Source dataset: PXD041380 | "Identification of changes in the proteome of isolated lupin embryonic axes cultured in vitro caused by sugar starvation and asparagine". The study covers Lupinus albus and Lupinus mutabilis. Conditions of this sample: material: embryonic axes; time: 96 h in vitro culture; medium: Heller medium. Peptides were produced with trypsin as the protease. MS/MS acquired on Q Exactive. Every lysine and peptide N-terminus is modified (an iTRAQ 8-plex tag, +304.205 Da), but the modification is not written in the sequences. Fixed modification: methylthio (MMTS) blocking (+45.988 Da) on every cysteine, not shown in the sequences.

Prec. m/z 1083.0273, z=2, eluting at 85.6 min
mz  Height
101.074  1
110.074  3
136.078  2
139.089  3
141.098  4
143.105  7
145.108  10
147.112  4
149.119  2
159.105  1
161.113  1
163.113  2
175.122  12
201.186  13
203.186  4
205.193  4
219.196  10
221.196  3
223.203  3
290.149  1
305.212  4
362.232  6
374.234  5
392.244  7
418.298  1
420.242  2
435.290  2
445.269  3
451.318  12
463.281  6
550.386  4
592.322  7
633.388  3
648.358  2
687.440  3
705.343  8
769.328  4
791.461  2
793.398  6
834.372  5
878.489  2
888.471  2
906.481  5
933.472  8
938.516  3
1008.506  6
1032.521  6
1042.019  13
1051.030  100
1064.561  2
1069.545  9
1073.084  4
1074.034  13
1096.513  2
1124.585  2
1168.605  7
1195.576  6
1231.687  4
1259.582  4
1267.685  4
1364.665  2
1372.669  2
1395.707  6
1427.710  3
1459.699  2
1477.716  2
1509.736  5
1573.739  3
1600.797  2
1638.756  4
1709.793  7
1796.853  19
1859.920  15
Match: SAENSLYVVEGM[Oxidation]QFDR
Match probability: 99%
Alternatives: none found
Mods: oxidation on M12
Molecular formula: C86[13C]7H145N24[15N]O32S
Cleavages seen: 13 of 15
Order taken from the database: G11-M12, Q13-F14
Interpreted peaks: 175.12 is y1 | 290.15 is y2 | 769.33 is y6 | 1096.51 is y9 | 1259.58 is y10 | 1372.67 is y11 | 1459.70 is y12 | 1573.74 is y13 | 392.24 is b1 | 463.28 is b2 | 592.32 is b3 | 793.40 is b5 | 906.48 is b6 | 1069.55 is b7 | 1168.61 is b8 | 1267.69 is b9 | 1600.80 is b12 | 834.37 is y7-CH4SO | 1195.58 is y10-CH4SO | 1509.74 is y13-CH4SO | 445.27 is b2-H2O | 888.47 is b6-H2O | 435.29 is a2 | 878.49 is a6 | 1051.03 is parent-CH4SO²⁺ | 1074.03 is parent-H2O²⁺ | 136.08 is imm(Y) | 305.21 is tag ion